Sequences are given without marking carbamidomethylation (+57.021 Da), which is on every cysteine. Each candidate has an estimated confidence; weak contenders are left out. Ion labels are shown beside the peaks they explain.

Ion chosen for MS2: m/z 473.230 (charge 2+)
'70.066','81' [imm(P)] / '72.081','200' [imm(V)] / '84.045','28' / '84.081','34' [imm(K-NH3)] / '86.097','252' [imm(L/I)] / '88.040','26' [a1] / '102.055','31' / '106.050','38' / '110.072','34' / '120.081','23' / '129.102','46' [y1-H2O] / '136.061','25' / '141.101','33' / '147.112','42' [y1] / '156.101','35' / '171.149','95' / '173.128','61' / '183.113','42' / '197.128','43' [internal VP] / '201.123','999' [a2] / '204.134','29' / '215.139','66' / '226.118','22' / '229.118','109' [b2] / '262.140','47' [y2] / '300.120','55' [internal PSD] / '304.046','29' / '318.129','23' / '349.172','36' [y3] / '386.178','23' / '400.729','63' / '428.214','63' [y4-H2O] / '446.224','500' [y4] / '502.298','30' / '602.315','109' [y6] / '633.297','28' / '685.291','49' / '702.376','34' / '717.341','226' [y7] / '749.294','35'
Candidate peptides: {"DIDGVPSDK": "very high, 99%"}
Formula: C39H64N10O17 | Share of listed intensity explained: 77% | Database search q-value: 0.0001 | Protein: MIC2-associated protein M2AP (TGME49_214940, S8GDJ1) | Location: 111-119 | Organism: Toxoplasma gondii

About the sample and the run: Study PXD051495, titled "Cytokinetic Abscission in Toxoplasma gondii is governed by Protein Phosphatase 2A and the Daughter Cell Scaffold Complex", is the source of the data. Sample source (organism): Toxoplasma gondii. The study characterizes a predicted protein phosphatase 2A complex (PP2A-2) and Daughter Cell Scaffold proteins needed for cytokinetic abscission in Toxoplasma gondii tachyzoites. Co-immunoprecipitation of epitope-tagged PP2A-A2 (myc) and PP2A-C2 (Ty) from conditional knockdown strains, with the parental DiCre strain as control, was analysed by mass spectrometry to find interacting partners, in one biological replicate; the soluble input fraction was also analysed. Digestion: trypsin. For these measurements the instrument was Q Exactive HF.